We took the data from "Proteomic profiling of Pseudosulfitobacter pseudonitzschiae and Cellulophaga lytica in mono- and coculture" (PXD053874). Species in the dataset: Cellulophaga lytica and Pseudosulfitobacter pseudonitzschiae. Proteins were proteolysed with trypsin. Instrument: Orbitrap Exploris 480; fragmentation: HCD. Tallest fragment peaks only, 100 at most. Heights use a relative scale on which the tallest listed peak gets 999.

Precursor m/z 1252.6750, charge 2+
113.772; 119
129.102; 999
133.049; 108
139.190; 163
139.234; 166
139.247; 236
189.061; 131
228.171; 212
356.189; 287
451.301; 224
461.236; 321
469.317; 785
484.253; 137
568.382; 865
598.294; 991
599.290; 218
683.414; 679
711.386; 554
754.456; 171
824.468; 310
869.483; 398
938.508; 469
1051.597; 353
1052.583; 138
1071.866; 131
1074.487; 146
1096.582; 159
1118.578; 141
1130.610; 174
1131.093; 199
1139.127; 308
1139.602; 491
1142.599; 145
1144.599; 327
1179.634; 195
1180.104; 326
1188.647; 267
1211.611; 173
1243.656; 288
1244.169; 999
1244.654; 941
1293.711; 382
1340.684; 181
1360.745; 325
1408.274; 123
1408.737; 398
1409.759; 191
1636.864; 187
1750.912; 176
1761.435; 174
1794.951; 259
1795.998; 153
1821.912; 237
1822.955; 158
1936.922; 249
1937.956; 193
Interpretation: GAVKLVDADNIDELINLLHNEAK (confidence 99%)
Modifications: none
Elemental formula: C109H182N30O37
Share of listed intensity explained: 63%
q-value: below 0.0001
Neutral mass: 2503.335 Da
Order not fixed by the main ion series: G1-A2, K4-L5, N10-I11, N20-A22
Annotation:
y1-H2O: 129.102
VK internal: 228.171
b5-H2O: 451.301
y4: 461.236
b5: 469.317
b6: 568.382
y5: 598.294
b7: 683.414
y6: 711.386
b8: 754.456
y7: 824.468
b9: 869.483
y8: 938.508
y9: 1051.597
b11: 1096.582
y20-NH3^2+: 1130.610
y20^2+: 1139.127
b22^2+: 1179.634
y21^2+: 1188.647
b12: 1211.611
parent-H2O^2+: 1243.656
parent-NH3^2+: 1244.169
y11: 1293.711
b13: 1340.684
y12: 1408.737
y15: 1750.912
y16: 1821.912